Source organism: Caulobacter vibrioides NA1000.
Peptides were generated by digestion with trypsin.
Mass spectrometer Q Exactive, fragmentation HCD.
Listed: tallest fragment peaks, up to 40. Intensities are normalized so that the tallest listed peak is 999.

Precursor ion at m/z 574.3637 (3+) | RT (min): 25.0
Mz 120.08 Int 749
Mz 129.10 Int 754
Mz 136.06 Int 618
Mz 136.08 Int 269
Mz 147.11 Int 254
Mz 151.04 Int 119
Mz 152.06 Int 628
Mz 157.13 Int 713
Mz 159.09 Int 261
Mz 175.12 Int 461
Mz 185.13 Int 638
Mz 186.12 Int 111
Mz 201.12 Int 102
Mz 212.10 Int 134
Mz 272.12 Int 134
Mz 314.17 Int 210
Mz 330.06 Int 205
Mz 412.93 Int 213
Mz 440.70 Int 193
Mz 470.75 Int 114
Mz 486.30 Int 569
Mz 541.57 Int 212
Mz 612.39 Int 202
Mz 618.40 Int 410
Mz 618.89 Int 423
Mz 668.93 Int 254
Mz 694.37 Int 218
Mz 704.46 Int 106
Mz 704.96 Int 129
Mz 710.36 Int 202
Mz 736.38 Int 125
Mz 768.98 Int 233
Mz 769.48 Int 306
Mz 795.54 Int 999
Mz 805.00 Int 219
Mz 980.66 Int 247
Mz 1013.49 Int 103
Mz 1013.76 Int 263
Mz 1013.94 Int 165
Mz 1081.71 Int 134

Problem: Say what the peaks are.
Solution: 175.12 y1; 795.54 y7; 980.66 y9; 1081.71 y10; 612.39 y12++; 668.93 y13++; 704.46 y14++; 768.98 y15++; 185.13 b2; 314.17 b3; 157.13 a2; 272.12 internal AEA; 704.96 y14++ iso1; 769.48 y15++ iso1

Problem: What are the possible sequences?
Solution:
1. LAEAIAATGKPVVVLLR | 99%

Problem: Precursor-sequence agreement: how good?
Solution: Theoretical m/z 574.3610; mass error +4.7 ppm.

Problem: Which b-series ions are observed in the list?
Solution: b2 and b3.

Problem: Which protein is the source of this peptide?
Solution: beta-glucosidase (CCNA_01162, A0A0H3C5R6), residues 530 to 546.